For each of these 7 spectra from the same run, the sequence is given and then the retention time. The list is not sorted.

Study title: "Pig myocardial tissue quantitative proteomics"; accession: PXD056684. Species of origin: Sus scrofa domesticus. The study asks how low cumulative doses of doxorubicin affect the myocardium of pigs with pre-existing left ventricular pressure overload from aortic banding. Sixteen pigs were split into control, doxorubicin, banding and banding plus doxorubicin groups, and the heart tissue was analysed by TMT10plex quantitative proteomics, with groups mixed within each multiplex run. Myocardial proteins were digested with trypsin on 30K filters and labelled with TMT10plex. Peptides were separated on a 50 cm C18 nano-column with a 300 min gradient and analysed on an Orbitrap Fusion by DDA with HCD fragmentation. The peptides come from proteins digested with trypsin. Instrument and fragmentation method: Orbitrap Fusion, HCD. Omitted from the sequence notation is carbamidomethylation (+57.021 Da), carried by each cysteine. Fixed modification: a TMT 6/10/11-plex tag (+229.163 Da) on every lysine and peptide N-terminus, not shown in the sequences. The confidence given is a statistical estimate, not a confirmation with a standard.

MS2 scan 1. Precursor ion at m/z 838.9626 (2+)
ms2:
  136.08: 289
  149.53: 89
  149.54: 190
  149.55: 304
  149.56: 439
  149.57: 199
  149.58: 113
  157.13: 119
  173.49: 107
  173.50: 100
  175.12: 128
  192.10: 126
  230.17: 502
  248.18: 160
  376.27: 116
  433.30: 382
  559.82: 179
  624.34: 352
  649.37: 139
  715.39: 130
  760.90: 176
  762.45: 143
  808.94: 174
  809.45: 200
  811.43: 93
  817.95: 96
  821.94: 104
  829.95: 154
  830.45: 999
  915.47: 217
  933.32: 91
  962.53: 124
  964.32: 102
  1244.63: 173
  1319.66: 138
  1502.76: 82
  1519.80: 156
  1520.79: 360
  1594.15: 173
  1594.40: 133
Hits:
  AEERAELSEGK | very high, 99%
Peak labels:
y1: 376.27
y2: 433.30
y4: 649.37
y5: 762.45
y7: 962.53
y8(2+): 559.82
y9(2+): 624.34
b4: 715.39
b6: 915.47
b9: 1244.63
precursor-H2O(2+): 829.95
precursor-NH3(2+): 830.45
cleaved tag: 230.17
RT (min): 25.9

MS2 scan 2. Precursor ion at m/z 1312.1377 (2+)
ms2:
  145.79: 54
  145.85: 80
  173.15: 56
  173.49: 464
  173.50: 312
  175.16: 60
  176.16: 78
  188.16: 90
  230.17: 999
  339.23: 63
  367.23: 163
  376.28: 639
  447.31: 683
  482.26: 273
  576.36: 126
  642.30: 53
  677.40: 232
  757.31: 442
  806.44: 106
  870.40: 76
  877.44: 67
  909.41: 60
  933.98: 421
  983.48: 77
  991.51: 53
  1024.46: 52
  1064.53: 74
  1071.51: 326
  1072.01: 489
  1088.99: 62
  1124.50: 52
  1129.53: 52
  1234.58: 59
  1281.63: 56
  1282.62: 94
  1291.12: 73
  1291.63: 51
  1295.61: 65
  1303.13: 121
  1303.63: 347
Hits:
  HDCDLLREQYEEETEAK | very high, 99%
Peak labels:
y1: 376.28
y2: 447.31
y3: 576.36
y4: 677.40
y5: 806.44
y7: 1064.53
y12(2+): 877.44
y13(2+): 933.98
y14(2+): 991.51
y15(2+): 1071.51
b1: 367.23
b2: 482.26
b4: 757.31
b5: 870.40
b6: 983.48
b12(2+): 909.41
b14(2+): 1024.46
b15(2+): 1088.99
b16(2+): 1124.50
a1: 339.23
precursor-H2O(2+): 1303.13
precursor-NH3(2+): 1303.63
cleaved tag: 230.17
y15(2+)+i: 1072.01
RT (min): 64.6

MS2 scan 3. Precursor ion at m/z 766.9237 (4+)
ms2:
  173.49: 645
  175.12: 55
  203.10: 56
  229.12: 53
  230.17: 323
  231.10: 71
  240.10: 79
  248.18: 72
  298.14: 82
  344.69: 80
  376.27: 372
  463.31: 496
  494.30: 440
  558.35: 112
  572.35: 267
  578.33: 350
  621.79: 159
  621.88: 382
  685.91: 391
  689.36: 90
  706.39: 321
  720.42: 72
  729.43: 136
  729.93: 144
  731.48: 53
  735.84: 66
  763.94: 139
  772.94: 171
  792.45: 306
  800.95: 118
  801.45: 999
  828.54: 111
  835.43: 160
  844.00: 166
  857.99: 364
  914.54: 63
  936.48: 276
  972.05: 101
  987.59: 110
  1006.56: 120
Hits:
  WKVDGVVQSSGILDSVTEQDSK | very high, 99%
Peak labels:
y1: 376.27
y2: 463.31
y3: 578.33
y4: 706.39
y5: 835.43
y6: 936.48
b4: 987.59
b4(2+): 494.30
b6(2+): 572.35
b7(2+): 621.88
b8(2+): 685.91
b9(2+): 729.43
b10(2+): 772.94
b11(2+): 801.45
b12(2+): 857.99
b13(2+): 914.54
b14(2+): 972.05
y4-NH3: 689.36
y4-H2O(2+): 344.69
b9-H2O(2+): 720.42
b10-H2O(2+): 763.94
b11-H2O(2+): 792.45
b15-H2O(2+): 1006.56
internal-TE-CO: 203.10
internal-LD: 229.12
internal-TE: 231.10
cleaved tag: 230.17
b9(2+)+i: 729.93
RT (min): 176.1

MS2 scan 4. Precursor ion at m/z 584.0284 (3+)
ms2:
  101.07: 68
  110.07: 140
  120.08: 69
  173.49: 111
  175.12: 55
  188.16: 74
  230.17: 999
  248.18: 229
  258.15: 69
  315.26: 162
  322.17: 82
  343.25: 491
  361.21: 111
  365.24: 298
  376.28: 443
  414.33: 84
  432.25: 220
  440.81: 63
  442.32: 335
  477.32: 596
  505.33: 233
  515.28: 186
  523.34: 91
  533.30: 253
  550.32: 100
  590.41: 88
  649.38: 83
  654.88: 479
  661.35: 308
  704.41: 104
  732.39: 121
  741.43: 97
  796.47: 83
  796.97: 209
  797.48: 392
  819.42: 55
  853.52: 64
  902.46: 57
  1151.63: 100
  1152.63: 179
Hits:
  LVPSDEKFK | very high, 99%
Peak labels:
y1: 376.28
y2: 523.34
y3(2+): 440.81
y4(2+): 505.33
y7(2+): 654.88
y8(2+): 704.41
b1: 343.25
b2: 442.32
b5: 741.43
a1: 315.26
a2: 414.33
immonium F: 120.08
cleaved tag: 230.17
RT (min): 82.4

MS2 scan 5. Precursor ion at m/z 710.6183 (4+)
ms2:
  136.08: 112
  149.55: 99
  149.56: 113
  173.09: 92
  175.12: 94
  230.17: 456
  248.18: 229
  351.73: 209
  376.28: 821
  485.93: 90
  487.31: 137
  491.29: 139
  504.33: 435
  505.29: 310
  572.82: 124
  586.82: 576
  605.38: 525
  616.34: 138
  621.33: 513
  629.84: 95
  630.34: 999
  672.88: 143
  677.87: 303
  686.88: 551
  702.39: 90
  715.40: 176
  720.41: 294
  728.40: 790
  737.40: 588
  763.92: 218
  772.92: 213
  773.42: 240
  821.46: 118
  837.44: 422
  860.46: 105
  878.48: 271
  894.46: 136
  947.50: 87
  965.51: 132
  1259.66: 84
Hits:
  KDSGYYSLTAENSSGTDTQK | very high, 99%
Peak labels:
y1: 376.28
y2: 504.33
y3: 605.38
y4: 720.41
y5: 821.46
y6: 878.48
y7: 965.51
b2(2+): 351.73
b5(2+): 505.29
b6(2+): 586.82
b7: 1259.66
b7(2+): 630.34
b8(2+): 686.88
b9(2+): 737.40
b10(2+): 772.92
b11(2+): 837.44
b12(2+): 894.46
y2-NH3: 487.31
y4-H2O: 702.39
y6-H2O: 860.46
y7-H2O: 947.50
b7-H2O(2+): 621.33
b8-H2O(2+): 677.87
b9-H2O(2+): 728.40
b10-H2O(2+): 763.92
internal-TA: 173.09
immonium Y: 136.08
cleaved tag: 230.17
b10(2+)+i: 773.42
RT (min): 64.8

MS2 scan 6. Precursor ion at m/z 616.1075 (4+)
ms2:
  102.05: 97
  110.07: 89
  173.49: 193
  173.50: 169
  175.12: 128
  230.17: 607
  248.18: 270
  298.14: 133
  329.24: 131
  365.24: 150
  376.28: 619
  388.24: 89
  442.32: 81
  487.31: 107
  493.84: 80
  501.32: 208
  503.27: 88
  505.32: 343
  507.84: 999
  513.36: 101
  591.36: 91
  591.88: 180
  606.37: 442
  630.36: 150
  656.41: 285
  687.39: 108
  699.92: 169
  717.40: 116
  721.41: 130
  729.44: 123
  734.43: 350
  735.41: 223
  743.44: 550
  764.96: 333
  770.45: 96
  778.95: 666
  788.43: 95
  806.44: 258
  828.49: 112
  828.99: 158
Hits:
  VLASGKPAESSAVAETEK | very high, 99%
Peak labels:
y1: 376.28
y2: 505.32
y3: 606.37
y4: 735.41
y5: 806.44
b1: 329.24
b2: 442.32
b3: 513.36
b6(2+): 507.84
b8(2+): 591.88
b9(2+): 656.41
b10(2+): 699.92
b11(2+): 743.44
b12(2+): 778.95
b13(2+): 828.49
y2-H2O: 487.31
y4-H2O: 717.40
y5-H2O: 788.43
b11-H2O(2+): 734.43
b12-NH3(2+): 770.45
internal-PAE: 298.14
immonium E: 102.05
cleaved tag: 230.17
b13(2+)+i: 828.99
RT (min): 70.0

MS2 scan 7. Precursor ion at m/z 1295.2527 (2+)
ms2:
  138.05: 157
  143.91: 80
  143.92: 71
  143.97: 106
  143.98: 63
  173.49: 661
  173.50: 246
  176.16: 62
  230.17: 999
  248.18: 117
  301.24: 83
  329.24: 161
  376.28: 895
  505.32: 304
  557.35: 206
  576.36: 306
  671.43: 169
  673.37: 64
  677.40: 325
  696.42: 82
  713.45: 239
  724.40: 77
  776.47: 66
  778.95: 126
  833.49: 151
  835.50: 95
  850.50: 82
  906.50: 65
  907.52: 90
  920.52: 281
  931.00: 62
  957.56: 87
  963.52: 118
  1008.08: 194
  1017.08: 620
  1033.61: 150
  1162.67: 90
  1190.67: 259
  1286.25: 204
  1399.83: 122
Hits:
  VLDRPGPPEGPIVISGVTAEK | very high, 99%
Peak labels:
y1: 376.28
y2: 505.32
y3: 576.36
y4: 677.40
y5: 776.47
y6: 833.49
y7: 920.52
y8: 1033.61
y12: 1399.83
y18(2+): 1017.08
b1: 329.24
b3: 557.35
b4: 713.45
b9: 1190.67
b13(2+): 778.95
b14(2+): 835.50
b16(2+): 907.52
y18-H2O(2+): 1008.08
b4-NH3: 696.42
b6-NH3: 850.50
a1: 301.24
precursor-H2O(2+): 1286.25
cleaved tag: 230.17
RT (min): 138.4